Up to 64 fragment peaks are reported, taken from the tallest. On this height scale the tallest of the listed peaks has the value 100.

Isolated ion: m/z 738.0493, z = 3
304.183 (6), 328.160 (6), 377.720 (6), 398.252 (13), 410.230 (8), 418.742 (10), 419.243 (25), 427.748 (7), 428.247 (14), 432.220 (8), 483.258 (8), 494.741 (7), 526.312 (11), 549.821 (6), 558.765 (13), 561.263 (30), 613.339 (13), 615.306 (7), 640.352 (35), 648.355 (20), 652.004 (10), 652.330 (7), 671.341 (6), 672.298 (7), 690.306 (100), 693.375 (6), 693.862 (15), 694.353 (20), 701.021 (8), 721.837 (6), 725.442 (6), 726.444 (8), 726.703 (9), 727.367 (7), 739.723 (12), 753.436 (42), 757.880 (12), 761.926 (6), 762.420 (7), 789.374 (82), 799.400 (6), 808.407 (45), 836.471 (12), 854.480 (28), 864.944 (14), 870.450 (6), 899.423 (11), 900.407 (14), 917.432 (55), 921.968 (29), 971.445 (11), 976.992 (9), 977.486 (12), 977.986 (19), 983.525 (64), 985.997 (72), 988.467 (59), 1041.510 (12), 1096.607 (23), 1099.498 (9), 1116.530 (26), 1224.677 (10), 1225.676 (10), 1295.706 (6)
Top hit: R(me)VQQNITELQAQVEEEQR
Confidence: strong, 85%
Not ruled out: other - very weak, 15%
Theoretical neutral mass: 2211.1244 Da
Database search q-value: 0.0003
Measured neutral mass: 2211.126 Da
Order not shown by the fragments: R1-Q3, E16-R18
Fragment assignments: y(3) +EQR at 432.220, y(4) +E at 561.263, y(5) +E at 690.306, y(6) +V at 789.374, y(7) +Q at 917.432, y(8) +A at 988.467, y(8)^2 at 494.741, y(9) +Q at 1116.530, y(9)^2 at 558.765, y(10)^2 +L at 615.306, b(3) +R(me)VQ at 398.252, b(4) +Q at 526.312, b(5) +N at 640.352, b(6) +I at 753.436, b(7) +T at 854.480, b(7)^2 at 427.748, b(8) +E at 983.525, b(9) +L at 1096.607, b(10) +Q at 1224.677, b(11) +A at 1295.706, b(11)^2 at 648.355, b(13)^2 +QV at 761.926, y(5)-18 at 672.298, y(7)-18 at 899.423, y(7)-17 at 900.407, y(8)-17 at 971.445, y(9)-17 at 1099.498, y(12)-17^2 at 721.837, b(7)-18 at 836.471, b(7)-18^2 at 418.742, b(8)-18^2 at 483.258, a(6) at 725.442, internal QAQ at 328.160, b(13)^2+i at 762.420, b(10)+i at 1225.676

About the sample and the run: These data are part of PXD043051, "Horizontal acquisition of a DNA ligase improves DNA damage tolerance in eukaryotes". The origin of the sample is Adineta vaga. Protease for the digest: trypsin. The peptides were measured on timsTOF Pro.